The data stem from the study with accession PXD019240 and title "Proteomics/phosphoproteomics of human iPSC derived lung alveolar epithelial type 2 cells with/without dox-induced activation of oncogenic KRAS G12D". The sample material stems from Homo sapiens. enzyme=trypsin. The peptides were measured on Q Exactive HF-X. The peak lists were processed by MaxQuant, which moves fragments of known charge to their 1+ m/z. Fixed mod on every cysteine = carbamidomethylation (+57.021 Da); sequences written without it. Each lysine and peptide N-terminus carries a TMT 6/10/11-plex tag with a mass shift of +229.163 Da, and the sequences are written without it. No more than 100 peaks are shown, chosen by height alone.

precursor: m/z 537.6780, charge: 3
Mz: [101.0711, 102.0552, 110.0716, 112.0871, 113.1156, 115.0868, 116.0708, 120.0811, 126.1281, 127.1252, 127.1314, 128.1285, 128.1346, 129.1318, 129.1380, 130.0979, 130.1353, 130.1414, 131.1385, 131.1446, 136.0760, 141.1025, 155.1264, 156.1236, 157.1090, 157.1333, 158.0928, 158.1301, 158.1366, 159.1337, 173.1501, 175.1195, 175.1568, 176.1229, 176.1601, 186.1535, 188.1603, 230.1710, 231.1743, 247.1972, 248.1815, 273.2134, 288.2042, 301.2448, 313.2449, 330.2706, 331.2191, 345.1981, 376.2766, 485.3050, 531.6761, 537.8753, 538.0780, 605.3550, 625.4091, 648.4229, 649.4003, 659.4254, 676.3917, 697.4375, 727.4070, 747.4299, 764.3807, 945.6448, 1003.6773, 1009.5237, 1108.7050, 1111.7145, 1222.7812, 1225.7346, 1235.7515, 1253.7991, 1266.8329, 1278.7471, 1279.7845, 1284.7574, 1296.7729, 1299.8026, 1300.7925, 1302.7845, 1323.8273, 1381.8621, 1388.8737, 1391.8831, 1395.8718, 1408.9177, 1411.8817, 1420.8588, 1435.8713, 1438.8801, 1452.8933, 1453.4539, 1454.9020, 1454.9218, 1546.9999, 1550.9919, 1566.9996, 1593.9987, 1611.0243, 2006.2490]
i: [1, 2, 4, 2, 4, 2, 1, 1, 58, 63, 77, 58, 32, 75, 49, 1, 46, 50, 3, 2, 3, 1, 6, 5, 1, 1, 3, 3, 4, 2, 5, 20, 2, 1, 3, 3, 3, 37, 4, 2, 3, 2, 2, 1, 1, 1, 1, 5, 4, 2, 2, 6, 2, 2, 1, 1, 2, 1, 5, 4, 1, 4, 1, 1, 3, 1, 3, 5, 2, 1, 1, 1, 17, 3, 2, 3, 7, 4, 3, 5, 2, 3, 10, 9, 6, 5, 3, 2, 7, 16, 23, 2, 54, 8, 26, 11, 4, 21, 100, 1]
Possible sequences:
1. DKYKTLR (confidence 90%)
PTMs: only the fixed ones
Chemical formula: C65[13C]12H130N15[15N]3O18
Calculated monoisotopic mass: 1610.0124 Da
Error: -0.1 ppm
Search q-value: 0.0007
Neutral mass: 1610.012 Da
Explained peaks: 112.0871 is imm R-17; 126.1281 is reporter ion; 127.1252 is reporter ion; 127.1314 is reporter ion; 128.1285 is reporter ion; 128.1346 is reporter ion; 129.1318 is reporter ion; 129.1380 is reporter ion; 130.1353 is reporter ion; 130.1414 is reporter ion; 131.1385 is reporter ion; 131.1446 is reporter ion; 136.0760 is imm Y; 157.1090 is y1-18; 158.0928 is y1-17; 175.1195 is y1; 176.1229 is y1 M+1; 230.1710 is whole tag; 231.1743 is whole tag M+1; 288.2042 is y2; 345.1981 is b1; 531.6761 is precursor-18(3+); 625.4091 is y6-17(2+); 1222.7812 is b4; 1266.8329 is y6; 1323.8273 is b5; 1611.0243 is precursor